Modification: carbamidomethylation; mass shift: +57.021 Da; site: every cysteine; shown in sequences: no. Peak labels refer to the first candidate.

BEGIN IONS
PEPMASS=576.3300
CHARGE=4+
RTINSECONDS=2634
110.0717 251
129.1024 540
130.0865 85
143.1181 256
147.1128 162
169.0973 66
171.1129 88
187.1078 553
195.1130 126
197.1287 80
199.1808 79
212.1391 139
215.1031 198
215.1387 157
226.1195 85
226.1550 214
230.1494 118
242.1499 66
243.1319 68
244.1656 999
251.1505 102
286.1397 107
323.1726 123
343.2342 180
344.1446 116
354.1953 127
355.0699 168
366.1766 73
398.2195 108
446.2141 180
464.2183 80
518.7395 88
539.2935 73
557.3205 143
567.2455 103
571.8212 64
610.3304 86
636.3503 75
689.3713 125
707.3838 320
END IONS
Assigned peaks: 244.1656 y2, 129.1024 y1-H2O, 707.3838 y7, 143.1181 a2, 110.0717 Imm-H, 226.1550 y2-H2O, 147.1128 y1, 354.1953 y7++, 195.1130 internal PP, 689.3713 y7-H2O, 323.1726 internal PPQ, 398.2195 internal IHF, 286.1397 b3, 251.1505 internal IH, 171.1129 b2, 610.3304 y6, 130.0865 y1-NH3, 226.1195 internal PQ, 366.1766 internal DIH, 539.2935 y5, 242.1499 internal QL, 169.0973 internal PA, 571.8212 y11++
Match: GLDIHFIHVKPPQLPAGHTPK, fairly confident
Chemical formula: C108H168N30O26
Calculated monoisotopic mass: 2301.2746 Da
Share of listed intensity explained: 63%
Bonds covered: 8 of 20
Species: Homo sapiens
Measured neutral mass: 2301.291 Da
Residues the ladder does not order: G1-L2, I4-K10, P11-L14, G17-T19

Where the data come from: Sample source (organism): Homo sapiens. Which fragmentation method? HCD.